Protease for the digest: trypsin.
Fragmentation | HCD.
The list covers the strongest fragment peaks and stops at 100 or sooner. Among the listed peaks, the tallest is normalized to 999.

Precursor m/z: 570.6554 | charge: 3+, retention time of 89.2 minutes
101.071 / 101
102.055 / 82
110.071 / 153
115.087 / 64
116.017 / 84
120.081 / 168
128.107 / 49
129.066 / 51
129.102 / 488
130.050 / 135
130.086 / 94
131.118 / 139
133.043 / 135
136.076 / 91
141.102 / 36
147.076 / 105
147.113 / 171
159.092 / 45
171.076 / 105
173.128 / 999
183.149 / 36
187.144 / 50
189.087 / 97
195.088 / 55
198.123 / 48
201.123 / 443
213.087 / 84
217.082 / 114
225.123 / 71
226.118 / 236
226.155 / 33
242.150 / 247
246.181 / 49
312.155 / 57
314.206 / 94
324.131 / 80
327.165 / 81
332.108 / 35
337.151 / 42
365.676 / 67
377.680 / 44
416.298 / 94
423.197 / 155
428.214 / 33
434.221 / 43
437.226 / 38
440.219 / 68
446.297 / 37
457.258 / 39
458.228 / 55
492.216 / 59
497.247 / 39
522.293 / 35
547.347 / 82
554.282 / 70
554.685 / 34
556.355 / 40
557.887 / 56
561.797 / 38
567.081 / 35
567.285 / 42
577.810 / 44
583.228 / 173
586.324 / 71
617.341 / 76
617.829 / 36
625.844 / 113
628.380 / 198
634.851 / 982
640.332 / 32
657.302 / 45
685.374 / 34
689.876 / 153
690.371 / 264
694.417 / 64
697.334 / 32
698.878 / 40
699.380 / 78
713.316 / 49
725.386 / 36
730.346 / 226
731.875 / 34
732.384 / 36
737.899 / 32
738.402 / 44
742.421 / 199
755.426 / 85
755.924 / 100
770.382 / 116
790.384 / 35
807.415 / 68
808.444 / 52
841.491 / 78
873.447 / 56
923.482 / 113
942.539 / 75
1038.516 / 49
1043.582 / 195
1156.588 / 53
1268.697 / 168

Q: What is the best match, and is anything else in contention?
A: SILQPQTTVNPDRIK
Reliability: 99%

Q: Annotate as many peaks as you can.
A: {"101.071": "immonium Q", "129.102": "y1-18", "130.086": "y1-17", "147.113": "y1", "173.128": "a2", "198.123": "internal-QP-28", "201.123": "b2", "213.087": "internal-PD", "226.118": "internal-QP", "242.150": "internal-LQ", "314.206": "b3", "327.165": "internal-PQT", "416.298": "y3", "428.214": "internal-PQTT", "522.293": "y9^2", "577.810": "y10-17^2", "586.324": "y10^2", "625.844": "y11-18^2", "628.380": "y5", "634.851": "y11^2", "689.876": "y12-18^2", "690.371": "y12-17^2", "698.878": "y12^2", "725.386": "y6-17", "742.421": "y6", "755.426": "y13^2", "755.924": "y13^2 M+1", "841.491": "y7", "942.539": "y8", "1043.582": "y9", "1268.697": "y11"}

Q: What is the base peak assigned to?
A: What appears at m/z 173.128 is a2, namely the first 2 residues (SI), charge 1+, minus CO.

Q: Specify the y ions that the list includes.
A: y1, y3, y5, y6, y7, y8, y9, y10, y11, y12 and y13.

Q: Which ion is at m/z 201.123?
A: The signal at m/z 201.123 is annotated b2: the first 2 residues (SI), charge 1+.

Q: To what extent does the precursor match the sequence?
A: Using the theoretical m/z of 570.6563, one obtains an error of -1.6 ppm.